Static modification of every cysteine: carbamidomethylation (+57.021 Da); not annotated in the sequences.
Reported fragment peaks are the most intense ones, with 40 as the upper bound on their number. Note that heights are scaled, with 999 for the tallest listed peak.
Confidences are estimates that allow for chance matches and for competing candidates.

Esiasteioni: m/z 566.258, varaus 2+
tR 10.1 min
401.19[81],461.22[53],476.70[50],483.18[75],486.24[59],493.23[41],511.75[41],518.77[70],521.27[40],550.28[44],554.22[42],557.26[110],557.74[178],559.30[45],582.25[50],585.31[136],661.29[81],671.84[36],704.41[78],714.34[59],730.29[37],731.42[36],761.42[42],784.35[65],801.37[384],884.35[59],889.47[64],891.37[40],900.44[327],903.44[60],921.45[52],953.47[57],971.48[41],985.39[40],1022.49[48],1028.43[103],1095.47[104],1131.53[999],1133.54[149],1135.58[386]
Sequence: CAVSEHEATK
Confidence in the match: 99%
PTMs: only the fixed ones; Formula: C45H74N14O18S; Explained intensity: 36%; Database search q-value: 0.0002; Protein: Serotransferrin (TF, P02787); Species: Homo sapiens; Measured neutral mass: 1130.501 Da
Matched peaks: 401.19 [y7++] | 486.24 [y9++] | 557.26 [precursor-H2O++] | 557.74 [precursor-NH3++] | 585.31 [y5] | 714.34 [y6] | 784.35 [y7-NH3] | 801.37 [y7] | 884.35 [b8] | 900.44 [y8] | 953.47 [y9-H2O] | 971.48 [y9] | 985.39 [b9]

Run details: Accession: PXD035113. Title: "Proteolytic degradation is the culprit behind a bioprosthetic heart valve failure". Species of origin: Homo sapiens. The digest was prepared with trypsin. Instrument = maXis.